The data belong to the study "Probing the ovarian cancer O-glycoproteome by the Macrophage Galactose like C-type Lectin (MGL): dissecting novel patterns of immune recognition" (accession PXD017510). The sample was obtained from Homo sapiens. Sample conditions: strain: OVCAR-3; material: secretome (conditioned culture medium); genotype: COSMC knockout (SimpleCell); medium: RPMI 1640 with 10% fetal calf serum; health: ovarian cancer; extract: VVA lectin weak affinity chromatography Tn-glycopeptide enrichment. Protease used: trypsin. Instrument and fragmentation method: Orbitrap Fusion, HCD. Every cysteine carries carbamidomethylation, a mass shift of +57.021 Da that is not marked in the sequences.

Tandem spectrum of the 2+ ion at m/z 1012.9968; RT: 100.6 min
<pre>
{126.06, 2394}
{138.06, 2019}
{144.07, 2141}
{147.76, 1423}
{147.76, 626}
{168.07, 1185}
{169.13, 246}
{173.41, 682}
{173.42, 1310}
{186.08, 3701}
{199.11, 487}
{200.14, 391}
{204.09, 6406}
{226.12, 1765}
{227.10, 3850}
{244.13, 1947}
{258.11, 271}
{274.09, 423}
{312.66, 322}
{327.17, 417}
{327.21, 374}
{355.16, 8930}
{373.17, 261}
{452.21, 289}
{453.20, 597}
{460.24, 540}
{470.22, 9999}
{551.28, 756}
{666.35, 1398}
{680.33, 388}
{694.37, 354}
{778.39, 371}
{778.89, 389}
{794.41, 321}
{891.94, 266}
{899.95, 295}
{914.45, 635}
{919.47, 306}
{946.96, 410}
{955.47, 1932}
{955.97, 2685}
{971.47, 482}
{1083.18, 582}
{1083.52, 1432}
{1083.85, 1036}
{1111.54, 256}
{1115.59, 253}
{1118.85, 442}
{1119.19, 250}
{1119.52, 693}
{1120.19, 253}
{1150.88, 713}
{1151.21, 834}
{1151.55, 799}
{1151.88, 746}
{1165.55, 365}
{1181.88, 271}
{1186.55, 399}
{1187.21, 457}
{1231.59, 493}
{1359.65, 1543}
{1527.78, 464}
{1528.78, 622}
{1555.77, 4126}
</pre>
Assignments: y(2)-H2O 226.12, y(2)-NH3 227.10, y(2) 244.13, int EQ 258.11, b(3) 327.21, y(3)-H2O 355.16, y(3) 373.17, y(4)-H2O 452.21, y(4)-NH3 453.20, y(4) 470.22, y(5)-H2O 551.28, y(6) 666.35, b(12)++ 680.33, b(6) 694.37, b(14)++ 778.39, b(14)++ isotope 778.89, y(7) 794.41, b(8) 914.45, b(17)++ 955.47, b(17)++ isotope 955.97, b(9) 971.47, y(10) 1111.54, b(11) 1231.59, b(12) 1359.65, a(14) 1527.78, a(14) isotope 1528.78, b(14) 1555.77
Candidate: IGRFGYGYGPYQPVPEQP - 0.99
PTMs: none | Chemical formula: C96H133N23O26 | Calculated monoisotopic mass: 2023.9792 Da | Matched intensity: 56% | Cleavages seen: 10 of 17 | Protein: Statherin (STATH, P02808) | Organism: Homo sapiens | Measured neutral mass: 2023.979 Da | Order taken from the database: I1-R3, F4-Y6, G7-Y8, P10-Y11, P13-V14